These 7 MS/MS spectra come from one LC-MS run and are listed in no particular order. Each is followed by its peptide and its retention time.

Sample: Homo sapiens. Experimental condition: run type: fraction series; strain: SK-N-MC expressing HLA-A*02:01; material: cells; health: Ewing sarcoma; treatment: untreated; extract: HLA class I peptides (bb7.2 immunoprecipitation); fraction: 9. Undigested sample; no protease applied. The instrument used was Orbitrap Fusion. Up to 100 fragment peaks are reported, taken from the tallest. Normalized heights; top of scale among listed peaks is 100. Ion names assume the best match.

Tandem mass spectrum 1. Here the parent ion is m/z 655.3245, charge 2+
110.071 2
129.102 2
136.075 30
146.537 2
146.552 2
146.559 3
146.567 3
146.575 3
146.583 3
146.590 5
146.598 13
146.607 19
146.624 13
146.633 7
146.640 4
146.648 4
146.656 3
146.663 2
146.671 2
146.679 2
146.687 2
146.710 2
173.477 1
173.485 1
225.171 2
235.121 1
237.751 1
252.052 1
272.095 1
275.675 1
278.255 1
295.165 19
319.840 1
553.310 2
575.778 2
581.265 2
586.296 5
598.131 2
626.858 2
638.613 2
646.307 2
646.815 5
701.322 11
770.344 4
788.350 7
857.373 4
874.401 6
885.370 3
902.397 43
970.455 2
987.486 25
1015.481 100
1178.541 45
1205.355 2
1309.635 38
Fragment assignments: [(295.17, "y2"), (586.30, "b5"), (701.32, "b6"), (788.35, "b7"), (902.40, "b8"), (1015.48, "b9"), (1178.54, "b10"), (770.34, "b7-H2O"), (885.37, "b8-NH3"), (581.27, "b10-NH3++"), (874.40, "a8"), (987.49, "a9"), (646.82, "p-NH3++"), (1309.64, "p"), (136.08, "Y immonium")]
Top candidate: RINSDDSNLYL [99%]
Eluted at 57.0 min

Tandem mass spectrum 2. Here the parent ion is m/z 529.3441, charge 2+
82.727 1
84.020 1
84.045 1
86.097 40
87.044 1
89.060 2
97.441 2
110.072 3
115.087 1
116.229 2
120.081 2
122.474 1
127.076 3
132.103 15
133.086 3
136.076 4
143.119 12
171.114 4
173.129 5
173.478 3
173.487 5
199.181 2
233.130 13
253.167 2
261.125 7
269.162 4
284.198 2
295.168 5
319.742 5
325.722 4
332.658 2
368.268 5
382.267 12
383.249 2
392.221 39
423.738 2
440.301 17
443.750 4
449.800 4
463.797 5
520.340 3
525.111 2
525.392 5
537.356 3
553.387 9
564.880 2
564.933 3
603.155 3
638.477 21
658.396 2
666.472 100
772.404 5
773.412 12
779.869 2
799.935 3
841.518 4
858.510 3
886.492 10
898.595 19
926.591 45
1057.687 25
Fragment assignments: [(132.10, "y1"), (295.17, "y2"), (392.22, "y3"), (171.11, "b2"), (284.20, "b3"), (440.30, "b4"), (553.39, "b5"), (666.47, "b6"), (382.27, "b7++"), (926.59, "b8"), (463.80, "b8++"), (143.12, "a2"), (525.39, "a5"), (638.48, "a6"), (898.60, "a8"), (520.34, "p-H2O++"), (1057.69, "p"), (233.13, "PY-CO internal"), (261.13, "PY internal"), (86.10, "L/I immonium"), (136.08, "Y immonium")]
Top candidate: GLLRIIPYL [99%]
Eluted at 100.8 min

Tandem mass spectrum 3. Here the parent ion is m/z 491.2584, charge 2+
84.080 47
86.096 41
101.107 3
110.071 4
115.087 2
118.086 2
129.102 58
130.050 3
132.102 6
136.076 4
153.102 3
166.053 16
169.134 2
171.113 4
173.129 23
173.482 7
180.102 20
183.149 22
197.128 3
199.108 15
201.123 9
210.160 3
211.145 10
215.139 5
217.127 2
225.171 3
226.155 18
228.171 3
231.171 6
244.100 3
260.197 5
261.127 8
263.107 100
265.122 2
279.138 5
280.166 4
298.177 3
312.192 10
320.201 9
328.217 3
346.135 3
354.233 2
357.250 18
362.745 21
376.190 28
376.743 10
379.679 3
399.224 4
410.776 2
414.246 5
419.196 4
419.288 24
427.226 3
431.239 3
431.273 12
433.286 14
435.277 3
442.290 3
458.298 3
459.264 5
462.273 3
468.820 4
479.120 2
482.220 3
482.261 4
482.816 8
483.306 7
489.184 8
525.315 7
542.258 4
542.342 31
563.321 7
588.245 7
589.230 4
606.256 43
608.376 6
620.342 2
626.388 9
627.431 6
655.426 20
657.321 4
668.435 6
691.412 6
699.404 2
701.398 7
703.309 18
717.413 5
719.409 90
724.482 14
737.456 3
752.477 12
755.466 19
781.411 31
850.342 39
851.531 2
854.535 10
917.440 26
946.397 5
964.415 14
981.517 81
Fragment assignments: [(166.05, "y1"), (263.11, "y2"), (419.20, "y4"), (563.32, "b5"), (620.34, "b6"), (719.41, "b7"), (199.11, "y2-CH4SO"), (298.18, "y3-CH4SO"), (701.40, "b7-H2O"), (101.11, "a1"), (691.41, "a7"), (84.08, "K-NH3 immonium"), (86.10, "L/I immonium"), (136.08, "Y immonium")]
Top candidate: KTLGYGVPM[Oxidation] [95%]
Eluted at 42.4 min

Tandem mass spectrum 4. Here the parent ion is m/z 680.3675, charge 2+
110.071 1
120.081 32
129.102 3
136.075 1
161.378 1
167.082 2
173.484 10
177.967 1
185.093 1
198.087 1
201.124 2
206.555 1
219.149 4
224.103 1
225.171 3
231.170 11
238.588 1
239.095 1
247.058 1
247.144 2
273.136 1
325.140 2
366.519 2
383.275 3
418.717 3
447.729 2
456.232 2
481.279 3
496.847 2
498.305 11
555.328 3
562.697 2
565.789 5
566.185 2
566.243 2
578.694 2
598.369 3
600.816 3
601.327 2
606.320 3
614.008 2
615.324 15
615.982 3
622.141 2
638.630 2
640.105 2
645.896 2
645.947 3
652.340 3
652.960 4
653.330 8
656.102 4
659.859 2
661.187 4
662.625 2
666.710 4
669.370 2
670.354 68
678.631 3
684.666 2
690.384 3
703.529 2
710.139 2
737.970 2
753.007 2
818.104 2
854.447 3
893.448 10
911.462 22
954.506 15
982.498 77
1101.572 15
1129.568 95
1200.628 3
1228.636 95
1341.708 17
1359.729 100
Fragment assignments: [(231.17, "y2"), (690.38, "y7"), (383.28, "b3"), (498.31, "b4"), (555.33, "b5"), (670.35, "b6"), (854.45, "b8"), (911.46, "b9"), (456.23, "b9++"), (982.50, "b10"), (1129.57, "b11"), (1228.64, "b12"), (481.28, "b4-NH3"), (652.34, "b6-H2O"), (653.33, "b6-NH3"), (418.72, "b8-H2O++"), (893.45, "b9-H2O"), (954.51, "a10"), (1101.57, "a11"), (1359.73, "p"), (167.08, "PS-H2O internal"), (185.09, "PS internal"), (219.15, "FV-CO internal"), (247.14, "FV internal"), (120.08, "F immonium")]
Top candidate: RILDGDPSGAFVL [99%]
Eluted at 85.6 min

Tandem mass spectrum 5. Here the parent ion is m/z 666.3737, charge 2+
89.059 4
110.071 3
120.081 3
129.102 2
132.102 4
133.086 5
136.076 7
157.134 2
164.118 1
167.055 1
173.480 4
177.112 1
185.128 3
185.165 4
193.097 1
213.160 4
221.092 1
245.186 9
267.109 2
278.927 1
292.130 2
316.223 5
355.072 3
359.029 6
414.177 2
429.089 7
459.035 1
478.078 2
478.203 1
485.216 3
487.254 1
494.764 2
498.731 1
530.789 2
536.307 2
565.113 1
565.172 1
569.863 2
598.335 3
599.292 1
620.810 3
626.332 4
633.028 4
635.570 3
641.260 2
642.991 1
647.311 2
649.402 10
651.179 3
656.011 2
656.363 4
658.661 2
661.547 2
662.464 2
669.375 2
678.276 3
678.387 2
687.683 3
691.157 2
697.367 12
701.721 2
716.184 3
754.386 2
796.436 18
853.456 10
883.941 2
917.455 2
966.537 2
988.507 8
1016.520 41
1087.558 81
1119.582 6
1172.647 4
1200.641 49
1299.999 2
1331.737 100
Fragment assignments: [(132.10, "y1"), (245.19, "y2"), (316.22, "y3"), (536.31, "y5"), (1119.58, "y10"), (213.16, "b2"), (626.33, "b5"), (697.37, "b6"), (796.44, "b7"), (853.46, "b8"), (1016.52, "b9"), (1087.56, "b10"), (1200.64, "b11"), (185.17, "a2"), (598.34, "a5"), (669.38, "a6"), (1172.65, "a11"), (1331.74, "p"), (157.13, "AL-CO internal"), (185.13, "AL internal"), (193.10, "GY-CO internal"), (221.09, "GY internal"), (267.11, "EH internal"), (292.13, "GYA internal"), (414.18, "FEH internal"), (485.22, "FEHA internal"), (110.07, "H immonium"), (120.08, "F immonium"), (136.08, "Y immonium")]
Top candidate: VLFEHAVGYALL [99%]
Eluted at 92.2 min

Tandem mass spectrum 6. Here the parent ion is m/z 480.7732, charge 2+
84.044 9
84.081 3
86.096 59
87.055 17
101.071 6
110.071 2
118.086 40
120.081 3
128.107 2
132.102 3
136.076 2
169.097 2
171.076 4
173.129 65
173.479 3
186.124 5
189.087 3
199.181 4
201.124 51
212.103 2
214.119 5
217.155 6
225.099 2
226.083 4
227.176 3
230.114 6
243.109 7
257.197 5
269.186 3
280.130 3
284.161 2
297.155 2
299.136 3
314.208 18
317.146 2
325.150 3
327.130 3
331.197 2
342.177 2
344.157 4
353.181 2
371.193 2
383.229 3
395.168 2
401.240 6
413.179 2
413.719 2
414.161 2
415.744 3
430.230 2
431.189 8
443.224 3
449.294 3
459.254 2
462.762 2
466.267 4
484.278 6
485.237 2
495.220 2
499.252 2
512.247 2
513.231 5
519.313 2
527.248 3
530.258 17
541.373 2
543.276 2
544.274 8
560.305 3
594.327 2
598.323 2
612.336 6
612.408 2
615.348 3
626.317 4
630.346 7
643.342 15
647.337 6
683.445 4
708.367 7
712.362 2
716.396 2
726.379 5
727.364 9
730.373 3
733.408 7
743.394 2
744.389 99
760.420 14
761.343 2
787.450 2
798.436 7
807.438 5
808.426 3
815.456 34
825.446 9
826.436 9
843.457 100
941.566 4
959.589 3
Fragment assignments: [(118.09, "y1"), (217.16, "y2"), (331.20, "y3"), (459.25, "y4"), (560.31, "y5"), (647.34, "y6"), (760.42, "y7"), (201.12, "b2"), (314.21, "b3"), (401.24, "b4"), (630.35, "b6"), (744.39, "b7"), (843.46, "b8"), (543.28, "y5-NH3"), (743.39, "y7-NH3"), (383.23, "b4-H2O"), (484.28, "b5-H2O"), (612.34, "b6-H2O"), (726.38, "b7-H2O"), (727.36, "b7-NH3"), (825.45, "b8-H2O"), (826.44, "b8-NH3"), (173.13, "a2"), (716.40, "a7"), (171.08, "ST-H2O internal"), (186.12, "NV-CO internal"), (189.09, "ST internal"), (199.18, "LI-CO internal"), (212.10, "TQ-H2O internal"), (214.12, "NV internal"), (227.18, "LI internal"), (230.11, "TQ internal"), (243.11, "QN internal"), (299.14, "STQ-H2O internal"), (317.15, "STQ internal"), (342.18, "QNV internal"), (344.16, "TQN internal"), (430.23, "ISTQ internal"), (431.19, "STQN internal"), (443.22, "TQNV internal"), (84.04, "Q-NH3 immonium"), (86.10, "L/I immonium"), (87.06, "N immonium"), (101.07, "Q immonium")]
Top candidate: SLISTQNVV [99%]
Eluted at 67.4 min

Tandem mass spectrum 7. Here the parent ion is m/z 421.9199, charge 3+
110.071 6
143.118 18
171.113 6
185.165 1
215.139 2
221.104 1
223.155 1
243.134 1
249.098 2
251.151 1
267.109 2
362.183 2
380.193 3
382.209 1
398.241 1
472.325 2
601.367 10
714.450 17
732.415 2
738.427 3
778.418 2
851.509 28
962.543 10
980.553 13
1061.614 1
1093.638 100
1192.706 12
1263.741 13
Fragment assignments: [(472.33, "y4"), (601.37, "y5"), (714.45, "y6"), (851.51, "y7"), (980.55, "y8"), (1093.64, "y9"), (1192.71, "y10"), (398.24, "y10+++"), (171.11, "b2"), (1061.61, "b9"), (962.54, "y8-H2O"), (143.12, "a2"), (1263.74, "p"), (215.14, "IE-CO internal"), (223.16, "HL-CO internal"), (243.13, "IE internal"), (249.10, "EH-H2O internal"), (251.15, "HL internal"), (267.11, "EH internal"), (362.18, "IEH-H2O internal"), (380.19, "IEH internal"), (110.07, "H immonium")]
Top candidate: AVIEHLERLAL [99%]
Eluted at 71.8 min